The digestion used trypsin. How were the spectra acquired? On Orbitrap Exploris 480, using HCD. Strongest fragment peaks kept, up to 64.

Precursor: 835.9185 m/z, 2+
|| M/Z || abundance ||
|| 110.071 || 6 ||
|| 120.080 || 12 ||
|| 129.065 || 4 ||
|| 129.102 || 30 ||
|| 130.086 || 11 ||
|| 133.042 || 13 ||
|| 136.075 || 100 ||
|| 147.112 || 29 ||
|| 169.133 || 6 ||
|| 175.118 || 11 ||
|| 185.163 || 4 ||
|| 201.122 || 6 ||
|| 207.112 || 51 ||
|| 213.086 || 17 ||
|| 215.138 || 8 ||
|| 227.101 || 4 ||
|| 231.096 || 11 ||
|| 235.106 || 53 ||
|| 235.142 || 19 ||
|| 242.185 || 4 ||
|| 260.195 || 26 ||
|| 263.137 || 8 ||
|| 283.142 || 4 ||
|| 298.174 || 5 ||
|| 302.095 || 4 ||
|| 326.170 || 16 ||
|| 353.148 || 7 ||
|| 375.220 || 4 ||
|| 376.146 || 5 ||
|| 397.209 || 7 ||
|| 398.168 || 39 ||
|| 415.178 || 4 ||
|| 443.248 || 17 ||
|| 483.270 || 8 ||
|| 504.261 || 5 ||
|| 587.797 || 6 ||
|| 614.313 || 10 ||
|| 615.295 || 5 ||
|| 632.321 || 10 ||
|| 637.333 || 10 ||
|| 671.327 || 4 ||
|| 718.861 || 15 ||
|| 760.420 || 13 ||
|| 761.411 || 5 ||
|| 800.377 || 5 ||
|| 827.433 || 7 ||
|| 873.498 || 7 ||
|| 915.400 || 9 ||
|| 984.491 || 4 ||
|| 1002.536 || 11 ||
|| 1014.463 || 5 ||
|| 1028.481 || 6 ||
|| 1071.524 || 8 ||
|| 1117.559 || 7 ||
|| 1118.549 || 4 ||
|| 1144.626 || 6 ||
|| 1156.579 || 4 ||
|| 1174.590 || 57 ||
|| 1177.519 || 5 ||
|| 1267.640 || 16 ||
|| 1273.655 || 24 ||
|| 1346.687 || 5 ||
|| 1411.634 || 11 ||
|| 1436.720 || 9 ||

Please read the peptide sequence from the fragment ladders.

The precursor at m/z 835.9185, charge 2+, has a neutral mass of 1669.822 Da.

y series, read from the C-terminus, beginning at water plus a proton (19.018):
y1 147.112: +128.094 = K
y2 260.195: +113.083 = L/I
y3 375.220: +115.025 = D
y4 504.261: +129.041 = E
y5 632.321: +128.060 = Q
y6 760.420: +128.099 = K
y7 873.498: +113.078 = L/I
y8 1002.536: +129.038 = E
y9 1117.559: +115.023 = D
y10 1174.590: +57.031 = G
y11 1273.655: +99.065 = V
y12 1436.720: +163.065 = Y
MH+ exceeds the last y ion by 234.11, corresponding to maybe A + Y, or F + S, or H + P; order not shown

Reading from the N-terminal end, the b series starts at a proton (1.007):
b2 235.106: +234.099 = maybe A + Y, or F + S, or H + P; order not shown
b3 398.168: +163.062 = Y
b ion 1411.634: +1013.466 = a gap (residues unknown)
MH+ minus water minus the last b ion: 241.19 = maybe K + L/I; order not shown

Sequence with mass gaps: <gap 234.099>YVGDELKQEDLK. L is written for L/I.

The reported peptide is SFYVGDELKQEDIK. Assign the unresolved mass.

234.099 Da is SF, whose residues add up to 234.100.
Its calculated mass is 1669.820 Da, and the precursor gives 1669.822.

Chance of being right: 99%
Ions assigned:
147.112 → y1
260.195 → y2
375.220 → y3
504.261 → y4
632.321 → y5
760.420 → y6
873.498 → y7
1002.536 → y8
1117.559 → y9
1174.590 → y10
587.797 → y10 2+
1273.655 → y11
637.333 → y11 2+
1436.720 → y12
718.861 → y12 2+
235.106 → b2
398.168 → b3
1411.634 → b12
129.102 → y1-H2O
130.086 → y1-NH3
242.185 → y2-H2O
614.313 → y5-H2O
615.295 → y5-NH3
1156.579 → y10-H2O
207.112 → a2
235.142 → internal-YV-CO
263.137 → internal-YV
302.095 → internal-GDE
415.178 → internal-GDEL
120.080 → immonium F
136.075 → immonium Y